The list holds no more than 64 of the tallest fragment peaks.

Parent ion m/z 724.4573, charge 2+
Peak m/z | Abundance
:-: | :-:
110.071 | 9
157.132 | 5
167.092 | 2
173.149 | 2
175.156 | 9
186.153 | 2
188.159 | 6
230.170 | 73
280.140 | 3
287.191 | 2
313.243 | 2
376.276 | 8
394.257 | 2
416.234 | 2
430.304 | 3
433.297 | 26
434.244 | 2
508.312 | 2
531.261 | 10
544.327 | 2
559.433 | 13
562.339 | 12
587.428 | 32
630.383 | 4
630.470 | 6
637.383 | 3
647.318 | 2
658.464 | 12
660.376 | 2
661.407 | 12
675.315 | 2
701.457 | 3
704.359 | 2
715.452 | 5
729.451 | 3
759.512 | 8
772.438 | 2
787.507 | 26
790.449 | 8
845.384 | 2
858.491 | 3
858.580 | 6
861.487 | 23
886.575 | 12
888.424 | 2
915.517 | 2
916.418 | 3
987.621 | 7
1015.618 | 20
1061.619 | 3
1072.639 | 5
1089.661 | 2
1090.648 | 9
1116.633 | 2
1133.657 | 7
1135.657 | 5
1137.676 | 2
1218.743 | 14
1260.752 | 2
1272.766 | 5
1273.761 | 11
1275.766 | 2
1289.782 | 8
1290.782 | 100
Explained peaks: 376.276 y1 +K[+229.1629] | 433.297 y2 +G | 562.339 y3 +E | 661.407 y4 +V | 790.449 y5 +E | 861.487 y6 +A | 587.428 b1 +[+229.1629]-K[+229.1629] | 658.464 b2 +A | 787.507 b3 +E | 886.575 b4 +V | 1015.618 b5 +E | 508.312 b5++ | 1072.639 b6 +G | 544.327 y3-H2O | 772.438 y5-H2O | 559.433 a1 | 630.470 a2 | 759.512 a3 | 858.580 a4 | 987.621 a5 | 715.452 precursor-H2O++ | 230.170 whole tag
Proposed peptide: [+229.1629]-K[+229.1629]AEVEGK[+229.1629] (very high, 99%)
Modified residues: a TMT 6/10/11-plex tag on the N-terminus, a TMT 6/10/11-plex tag on K1 and a TMT 6/10/11-plex tag on K7; Elemental formula: C56[13C]12H117N12[15N]3O18; Theoretical neutral mass: 1446.9015 Da; Cleavages seen: 6 of 6; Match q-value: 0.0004; Protein's organism: Mus musculus; Order taken from the database: none

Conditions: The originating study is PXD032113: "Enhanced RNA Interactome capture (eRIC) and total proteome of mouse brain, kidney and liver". The sample analysed here came from Mus musculus. Organ cryosections UV-crosslinked (254 nm) or not, lysed, poly(A) RNPs captured on LNA2.T beads and RNase-eluted; SP3 digestion, TMT10plex labelling, high-pH fractionation; nano-LC C18 on Orbitrap Fusion Lumos, positive DDA. Sample details: strain: C57BL/6J; genotype: wild type. Enzyme used for proteolysis: trypsin. Which instrument? Orbitrap Fusion Lumos.